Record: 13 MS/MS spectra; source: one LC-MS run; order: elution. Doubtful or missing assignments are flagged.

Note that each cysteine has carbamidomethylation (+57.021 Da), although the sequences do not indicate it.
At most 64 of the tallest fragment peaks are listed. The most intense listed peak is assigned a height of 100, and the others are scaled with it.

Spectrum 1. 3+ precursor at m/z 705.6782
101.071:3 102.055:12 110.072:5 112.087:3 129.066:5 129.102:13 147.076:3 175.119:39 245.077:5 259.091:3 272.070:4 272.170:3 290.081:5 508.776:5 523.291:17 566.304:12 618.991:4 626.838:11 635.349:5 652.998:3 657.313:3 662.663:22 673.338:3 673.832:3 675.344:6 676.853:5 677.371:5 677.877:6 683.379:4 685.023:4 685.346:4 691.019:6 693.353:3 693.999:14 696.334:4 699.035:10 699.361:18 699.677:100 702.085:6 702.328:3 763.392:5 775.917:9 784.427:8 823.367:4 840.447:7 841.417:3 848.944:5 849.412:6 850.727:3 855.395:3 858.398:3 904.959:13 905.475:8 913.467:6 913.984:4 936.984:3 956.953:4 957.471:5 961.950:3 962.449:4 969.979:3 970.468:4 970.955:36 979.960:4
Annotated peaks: {"y1": 175.119, "y6": 763.392, "y8++": 508.776, "y10++": 635.349, "y13++": 784.427, "y14++": 848.944, "y14+++": 566.304, "y15++": 913.467, "y16+++": 662.663, "b2": 290.081, "b16++": 970.955, "y10-NH3++": 626.838, "y11-NH3++": 683.379, "y13-NH3++": 775.917, "y14-NH3++": 840.447, "y15-NH3++": 904.959, "b2-H2O": 272.070, "b16-H2O++": 961.950, "b16-NH3++": 962.449, "a1": 102.055, "prec-H2O+++": 699.677, "internal EE": 259.091, "immonium Q": 101.071, "immonium H": 110.072, "immonium R-NH3": 112.087}
Assignment: ECEEGQIPRPRPQHPER [0.80] or other [0.20]

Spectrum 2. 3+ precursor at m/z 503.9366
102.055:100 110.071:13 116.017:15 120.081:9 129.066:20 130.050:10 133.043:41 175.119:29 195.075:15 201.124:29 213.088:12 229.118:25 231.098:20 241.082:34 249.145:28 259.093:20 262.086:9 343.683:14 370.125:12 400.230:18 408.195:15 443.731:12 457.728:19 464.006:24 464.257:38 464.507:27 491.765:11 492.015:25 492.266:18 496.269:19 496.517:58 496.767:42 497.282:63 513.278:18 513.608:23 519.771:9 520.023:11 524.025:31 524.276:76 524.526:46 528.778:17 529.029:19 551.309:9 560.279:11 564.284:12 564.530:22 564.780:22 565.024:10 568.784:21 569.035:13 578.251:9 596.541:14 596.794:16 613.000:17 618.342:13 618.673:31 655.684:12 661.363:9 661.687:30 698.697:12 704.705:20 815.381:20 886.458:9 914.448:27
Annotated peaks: {"y1": 175.119, "y4": 400.230, "y5": 497.282, "y5++": 249.145, "b7": 815.381, "b7++": 408.195, "b8": 914.448, "b8++": 457.728, "a8": 886.458, "immonium E": 102.055, "immonium H": 110.071}
Assignment: THRYEAGVVPPGAR [0.75] or other [0.25]

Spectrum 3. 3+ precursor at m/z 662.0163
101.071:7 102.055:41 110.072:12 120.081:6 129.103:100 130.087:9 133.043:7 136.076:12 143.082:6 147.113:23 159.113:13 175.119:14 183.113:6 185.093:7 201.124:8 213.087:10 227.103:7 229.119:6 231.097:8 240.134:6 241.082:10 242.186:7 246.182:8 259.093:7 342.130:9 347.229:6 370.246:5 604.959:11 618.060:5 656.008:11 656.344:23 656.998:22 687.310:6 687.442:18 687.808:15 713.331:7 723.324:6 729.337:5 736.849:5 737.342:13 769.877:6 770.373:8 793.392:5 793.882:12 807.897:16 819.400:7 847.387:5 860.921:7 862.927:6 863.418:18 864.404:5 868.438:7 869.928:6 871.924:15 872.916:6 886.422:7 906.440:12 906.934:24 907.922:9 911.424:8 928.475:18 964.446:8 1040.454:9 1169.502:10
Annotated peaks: {"y1": 147.113, "y2": 246.182, "y3": 347.229, "y7": 687.442, "y15++": 807.897, "y16++": 871.924, "y17++": 928.475, "b2": 242.186, "b3": 370.246, "b8": 911.424, "b9": 1040.454, "b10": 1169.502, "b13++": 713.331, "b14++": 769.877, "b15++": 819.400, "b16++": 869.928, "y1-H2O": 129.103, "y1-NH3": 130.087, "y14-H2O++": 770.373, "y16-H2O++": 862.927, "y16-NH3++": 863.418, "b16-H2O++": 860.921, "prec-H2O+++": 656.008, "prec-NH3+++": 656.344, "immonium Q": 101.071, "immonium E": 102.055}
Assignment: KLQGEN[Ammonia-loss]EEEEKGAIVTVK [0.70] or other [0.30]

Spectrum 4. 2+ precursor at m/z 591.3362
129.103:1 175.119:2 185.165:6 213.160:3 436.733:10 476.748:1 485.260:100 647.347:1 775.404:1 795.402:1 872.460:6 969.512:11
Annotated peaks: {"y1": 175.119, "y5": 647.347, "y6": 775.404, "y7": 872.460, "y7++": 436.733, "y8": 969.512, "y8++": 485.260, "b2": 213.160, "y8-NH3++": 476.748, "a2": 185.165}
Assignment: LVPPQESQKR [0.99]

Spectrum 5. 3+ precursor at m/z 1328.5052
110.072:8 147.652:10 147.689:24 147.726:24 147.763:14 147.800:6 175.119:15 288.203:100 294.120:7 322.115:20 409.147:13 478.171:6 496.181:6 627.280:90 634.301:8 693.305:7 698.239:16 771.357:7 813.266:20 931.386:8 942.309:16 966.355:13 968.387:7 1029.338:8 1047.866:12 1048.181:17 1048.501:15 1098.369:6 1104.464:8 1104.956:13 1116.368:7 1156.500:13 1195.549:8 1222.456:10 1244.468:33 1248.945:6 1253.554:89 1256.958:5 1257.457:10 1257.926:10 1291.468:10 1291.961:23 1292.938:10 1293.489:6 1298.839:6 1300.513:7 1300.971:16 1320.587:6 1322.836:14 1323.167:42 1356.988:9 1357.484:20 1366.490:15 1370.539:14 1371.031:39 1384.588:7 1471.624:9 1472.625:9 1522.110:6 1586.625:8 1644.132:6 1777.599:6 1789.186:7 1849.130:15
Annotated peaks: {"y1": 175.119, "y2": 288.203, "y5": 634.301, "y6": 771.357, "y7": 931.386, "y9": 1156.500, "y10": 1253.554, "y10++": 627.280, "y11": 1384.588, "y12": 1471.624, "b3": 322.115, "b4": 409.147, "b5": 496.181, "b7": 698.239, "b8": 813.266, "b9": 942.309, "b10": 1029.338, "b11": 1116.368, "b12": 1244.468, "b5-H2O": 478.171, "b11-H2O": 1098.369, "a3": 294.120, "prec-NH3+++": 1322.836, "immonium H": 110.072, "prec-NH3+++ isotope": 1323.167, "y12 isotope": 1472.625}
Assignment: S[Dehydrated]DHSSSDDESSKPCCDLCMCTASMPPQCHCADIR [0.45] or SD[Dehydrated]HSSSDDESSKPCCDLCMCTASMPPQCHCADIR [0.30] or SDHS[Dehydrated]SSDDESSKPCCDLCMCTASMPPQCHCADIR [0.10] or other [0.15]
Positional isomers that this scan does not fully resolve.

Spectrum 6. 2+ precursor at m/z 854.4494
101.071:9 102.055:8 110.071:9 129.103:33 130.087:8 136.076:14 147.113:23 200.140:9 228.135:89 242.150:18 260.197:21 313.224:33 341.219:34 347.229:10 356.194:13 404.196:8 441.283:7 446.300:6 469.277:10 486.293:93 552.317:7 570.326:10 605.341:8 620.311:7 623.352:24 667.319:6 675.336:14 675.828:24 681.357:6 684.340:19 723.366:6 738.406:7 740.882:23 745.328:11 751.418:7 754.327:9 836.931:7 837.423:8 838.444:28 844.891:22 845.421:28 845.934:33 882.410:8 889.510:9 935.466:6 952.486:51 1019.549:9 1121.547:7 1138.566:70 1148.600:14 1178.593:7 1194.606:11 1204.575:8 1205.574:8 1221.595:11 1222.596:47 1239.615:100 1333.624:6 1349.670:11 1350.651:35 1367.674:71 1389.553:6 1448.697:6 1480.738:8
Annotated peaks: {"y1": 147.113, "y2": 260.197, "y4": 486.293, "y5": 623.352, "y6": 751.418, "y7": 838.444, "y8": 952.486, "y9": 1138.566, "y10": 1239.615, "y10++": 620.311, "y11": 1367.674, "y11++": 684.340, "y12++": 740.882, "b3": 228.135, "b4": 341.219, "b5": 469.277, "b6": 570.326, "b11": 1222.596, "b13": 1448.697, "y1-H2O": 129.103, "y1-NH3": 130.087, "y5-H2O": 605.341, "y8-NH3": 935.466, "y9-NH3": 1121.547, "y10-H2O": 1221.595, "y11-H2O": 1349.670, "y11-NH3": 1350.651, "y11-H2O++": 675.336, "y11-NH3++": 675.828, "b6-H2O": 552.317, "b11-NH3": 1205.574, "a3": 200.140, "a4": 313.224, "a5": 441.283, "a11": 1194.606, "prec-NH3++": 845.934, "internal IQ": 242.150, "immonium Q": 101.071, "immonium E": 102.055, "immonium H": 110.071}
Assignment: GGLIQTWNSQHPELK [0.99]

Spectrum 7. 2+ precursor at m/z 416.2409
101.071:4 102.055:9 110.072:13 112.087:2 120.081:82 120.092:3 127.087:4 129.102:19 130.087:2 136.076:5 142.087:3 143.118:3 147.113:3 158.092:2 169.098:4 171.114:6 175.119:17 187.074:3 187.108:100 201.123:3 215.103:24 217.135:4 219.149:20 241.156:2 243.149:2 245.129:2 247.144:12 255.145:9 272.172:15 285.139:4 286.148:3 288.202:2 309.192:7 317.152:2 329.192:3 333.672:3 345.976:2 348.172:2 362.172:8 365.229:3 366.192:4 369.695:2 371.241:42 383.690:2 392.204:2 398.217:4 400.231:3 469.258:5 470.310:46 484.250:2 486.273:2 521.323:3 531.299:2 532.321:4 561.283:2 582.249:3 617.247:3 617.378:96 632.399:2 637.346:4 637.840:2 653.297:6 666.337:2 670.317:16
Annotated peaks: {"y1": 175.119, "y2": 272.172, "y3": 371.241, "y4": 470.310, "y5": 617.378, "y5++": 309.192, "b2": 215.103, "b3": 362.172, "y1-NH3": 158.092, "y2-NH3": 255.145, "a2": 187.108, "internal VF-CO": 219.149, "internal VF": 247.144, "immonium R-NH3": 112.087, "immonium F": 120.081}
Assignment: DVFVVPR [0.98]

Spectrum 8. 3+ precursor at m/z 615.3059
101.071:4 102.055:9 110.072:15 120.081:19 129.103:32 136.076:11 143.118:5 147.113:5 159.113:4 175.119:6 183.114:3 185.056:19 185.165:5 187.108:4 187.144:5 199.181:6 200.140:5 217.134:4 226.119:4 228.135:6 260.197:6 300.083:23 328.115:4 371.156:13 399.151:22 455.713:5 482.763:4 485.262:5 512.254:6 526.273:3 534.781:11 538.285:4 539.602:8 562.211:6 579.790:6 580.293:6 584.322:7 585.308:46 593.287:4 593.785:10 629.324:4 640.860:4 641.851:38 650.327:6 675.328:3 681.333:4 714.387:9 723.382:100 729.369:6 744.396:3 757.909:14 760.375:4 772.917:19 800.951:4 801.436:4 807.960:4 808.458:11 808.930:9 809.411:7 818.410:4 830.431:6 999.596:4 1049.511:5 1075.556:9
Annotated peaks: {"y1": 147.113, "y2": 260.197, "y10++": 585.308, "y11++": 641.851, "y12++": 723.382, "y13++": 772.917, "y14++": 830.431, "b2": 185.056, "b3": 300.083, "b4": 399.151, "b5": 562.211, "y1-H2O": 129.103, "y5-NH3": 584.322, "a4": 371.156, "immonium E": 102.055, "immonium H": 110.072, "immonium F": 120.081, "immonium Y": 136.076}
Assignment: SN[Ammonia-loss]DVYLPRDEAFGHLK [0.75] or other [0.25]

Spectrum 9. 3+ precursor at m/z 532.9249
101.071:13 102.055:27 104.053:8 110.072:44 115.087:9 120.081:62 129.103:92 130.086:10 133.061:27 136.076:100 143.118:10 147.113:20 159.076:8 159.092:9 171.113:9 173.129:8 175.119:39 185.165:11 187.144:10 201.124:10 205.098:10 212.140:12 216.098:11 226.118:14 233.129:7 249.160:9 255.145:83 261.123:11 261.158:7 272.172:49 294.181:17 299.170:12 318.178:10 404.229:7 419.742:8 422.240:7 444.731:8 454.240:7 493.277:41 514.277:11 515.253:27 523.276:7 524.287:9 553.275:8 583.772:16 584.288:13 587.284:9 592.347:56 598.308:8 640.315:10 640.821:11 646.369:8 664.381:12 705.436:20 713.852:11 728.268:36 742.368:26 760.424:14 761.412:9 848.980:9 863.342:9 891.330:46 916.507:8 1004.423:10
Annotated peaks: {"y1": 147.113, "y2": 294.181, "y3": 422.240, "y4": 493.277, "y5": 592.347, "y6": 705.436, "b7": 728.268, "b8": 891.330, "b9": 1004.423, "y1-H2O": 129.103, "y1-NH3": 130.086, "y3-H2O": 404.229, "a8": 863.342, "internal VAQ": 299.170, "immonium Q": 101.071, "immonium E": 102.055, "immonium M": 104.053, "immonium H": 110.072, "immonium F": 120.081, "immonium Y": 136.076}
Assignment: SGHAMEDYLVAQFK picked at isotope +1 [0.99]

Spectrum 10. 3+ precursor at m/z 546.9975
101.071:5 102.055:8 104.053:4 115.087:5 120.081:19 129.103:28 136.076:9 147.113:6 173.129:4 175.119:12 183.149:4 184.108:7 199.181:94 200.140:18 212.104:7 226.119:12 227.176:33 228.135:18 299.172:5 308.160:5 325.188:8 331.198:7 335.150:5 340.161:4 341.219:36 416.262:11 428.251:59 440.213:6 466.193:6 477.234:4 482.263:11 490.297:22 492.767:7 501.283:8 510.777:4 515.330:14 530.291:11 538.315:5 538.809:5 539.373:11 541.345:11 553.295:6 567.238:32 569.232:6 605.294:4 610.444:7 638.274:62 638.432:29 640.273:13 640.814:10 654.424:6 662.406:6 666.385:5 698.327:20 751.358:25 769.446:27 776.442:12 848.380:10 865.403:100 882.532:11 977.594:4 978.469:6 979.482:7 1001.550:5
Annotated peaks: {"y1": 175.119, "y4": 416.262, "y5": 515.330, "y6": 662.406, "y7": 776.442, "y9": 1001.550, "y9++": 501.283, "b5": 539.373, "b6": 638.432, "b9": 977.594, "y9-NH3++": 492.767, "a6": 610.444, "immonium Q": 101.071, "immonium F": 120.081}
Assignment: GRVLIVPQNFVVAAR [0.90]

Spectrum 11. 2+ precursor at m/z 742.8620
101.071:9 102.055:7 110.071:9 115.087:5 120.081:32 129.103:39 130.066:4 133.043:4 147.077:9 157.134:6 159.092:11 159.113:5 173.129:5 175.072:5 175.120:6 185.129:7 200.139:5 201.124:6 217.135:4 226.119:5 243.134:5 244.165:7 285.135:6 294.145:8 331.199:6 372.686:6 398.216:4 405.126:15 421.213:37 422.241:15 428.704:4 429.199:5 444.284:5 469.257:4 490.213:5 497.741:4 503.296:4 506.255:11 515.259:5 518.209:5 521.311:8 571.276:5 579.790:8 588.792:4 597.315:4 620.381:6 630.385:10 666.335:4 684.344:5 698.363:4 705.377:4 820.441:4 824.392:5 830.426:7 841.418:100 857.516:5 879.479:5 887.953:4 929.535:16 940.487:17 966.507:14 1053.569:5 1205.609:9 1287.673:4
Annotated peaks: {"y1": 147.077, "y2": 294.145, "y3": 422.241, "y4": 521.311, "y5": 620.381, "y7": 879.479, "y8": 966.507, "b2": 175.072, "b4": 405.126, "b5": 518.209, "y4-H2O": 503.296, "a5": 490.213, "immonium Q": 101.071, "immonium F": 120.081, "immonium C(cam)": 133.043}
Assignment: SSDDISCVVVKFQ picked at isotope +1 [0.99]

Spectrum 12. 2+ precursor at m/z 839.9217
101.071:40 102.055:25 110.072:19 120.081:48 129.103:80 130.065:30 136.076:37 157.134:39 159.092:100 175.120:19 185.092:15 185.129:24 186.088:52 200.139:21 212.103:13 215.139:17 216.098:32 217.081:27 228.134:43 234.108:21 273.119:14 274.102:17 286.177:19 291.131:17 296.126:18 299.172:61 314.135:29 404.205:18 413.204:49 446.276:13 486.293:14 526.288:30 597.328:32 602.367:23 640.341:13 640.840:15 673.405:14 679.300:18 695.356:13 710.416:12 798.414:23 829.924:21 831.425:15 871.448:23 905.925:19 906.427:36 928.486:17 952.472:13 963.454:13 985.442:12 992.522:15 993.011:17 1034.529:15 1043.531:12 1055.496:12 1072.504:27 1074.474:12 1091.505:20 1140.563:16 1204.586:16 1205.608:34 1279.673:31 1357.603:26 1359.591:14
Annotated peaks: {"y2": 234.108, "y3": 291.131, "b2": 185.129, "b6": 597.328, "b7": 710.416, "y2-H2O": 216.098, "y2-NH3": 217.081, "y3-H2O": 273.119, "y3-NH3": 274.102, "a2": 157.134, "immonium Q": 101.071, "immonium E": 102.055, "immonium Y": 136.076}
Assignment: AIPSEVLSNSYNLGQS [0.80] or other [0.20]

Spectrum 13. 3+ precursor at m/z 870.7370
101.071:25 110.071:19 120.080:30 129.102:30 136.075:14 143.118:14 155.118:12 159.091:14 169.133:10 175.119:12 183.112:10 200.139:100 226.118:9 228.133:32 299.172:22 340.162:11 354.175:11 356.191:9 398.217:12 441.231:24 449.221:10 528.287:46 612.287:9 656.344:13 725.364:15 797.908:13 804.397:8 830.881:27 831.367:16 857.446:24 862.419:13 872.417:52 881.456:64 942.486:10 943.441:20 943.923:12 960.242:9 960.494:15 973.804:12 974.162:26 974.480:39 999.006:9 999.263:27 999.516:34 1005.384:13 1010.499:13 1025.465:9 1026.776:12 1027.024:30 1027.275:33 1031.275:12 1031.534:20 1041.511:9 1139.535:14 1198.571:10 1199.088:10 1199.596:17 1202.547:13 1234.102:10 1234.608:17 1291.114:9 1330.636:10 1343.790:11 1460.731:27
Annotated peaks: {"y1": 175.119, "y4": 528.287, "y5": 656.344, "y7": 881.456, "y7++": 441.231, "y8": 1010.499, "y9": 1139.535, "b4": 449.221, "b6": 725.364, "internal PQQ": 354.175, "immonium Q": 101.071, "immonium F": 120.080, "immonium Y": 136.075}
Assignment: IFGMIYPGCPSTFEEPQQPQQR [0.90]

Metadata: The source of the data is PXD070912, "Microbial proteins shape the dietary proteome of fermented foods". Recorded for this sample: material: tempeh; extract: SDS lysate, S-Trap tryptic peptides. Digestion: trypsin. Recorded with HCD fragmentation (instrument: Orbitrap Exploris 480).